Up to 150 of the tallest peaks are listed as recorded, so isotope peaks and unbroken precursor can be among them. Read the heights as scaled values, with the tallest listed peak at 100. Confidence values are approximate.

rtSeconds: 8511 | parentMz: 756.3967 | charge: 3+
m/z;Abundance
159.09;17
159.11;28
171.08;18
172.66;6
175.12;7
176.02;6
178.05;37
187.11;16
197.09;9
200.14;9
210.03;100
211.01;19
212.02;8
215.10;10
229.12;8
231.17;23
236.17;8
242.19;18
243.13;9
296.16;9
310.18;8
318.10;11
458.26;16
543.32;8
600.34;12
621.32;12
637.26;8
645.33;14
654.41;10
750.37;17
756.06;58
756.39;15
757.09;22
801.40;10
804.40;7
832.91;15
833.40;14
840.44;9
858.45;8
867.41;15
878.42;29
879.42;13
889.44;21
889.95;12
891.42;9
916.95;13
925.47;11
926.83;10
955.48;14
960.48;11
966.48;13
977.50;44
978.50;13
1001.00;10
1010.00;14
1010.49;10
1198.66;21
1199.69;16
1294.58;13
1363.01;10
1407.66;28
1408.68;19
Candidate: LKTDYEQVSDDIKELATSVI, almost certain, 99%
PTMs: none
Formula: C99H163N23O37
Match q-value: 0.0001
Residues whose order the peaks leave open: L1-K2, T3-D4, S9-D11, K13-E14, A16-S18, V19-I20
Annotation: {"231.17": "y2", "242.19": "b2", "458.26": "b4", "621.32": "b5", "750.37": "b6", "878.42": "b7", "977.50": "b8", "1294.58": "b11", "1407.66": "b12", "832.91": "b14(2+)", "889.44": "b15(2+)", "960.48": "b8-17", "966.48": "b17-18(2+)", "1010.00": "b18-18(2+)", "1010.49": "b18-17(2+)", "756.39": "parent(3+)", "318.10": "internal SDD", "879.42": "b7 13C", "978.50": "b8 13C", "1408.68": "b12 13C"}

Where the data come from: The sample analysed here came from Arabidopsis thaliana. Enzyme: trypsin. Mass spectrometer: Q Exactive.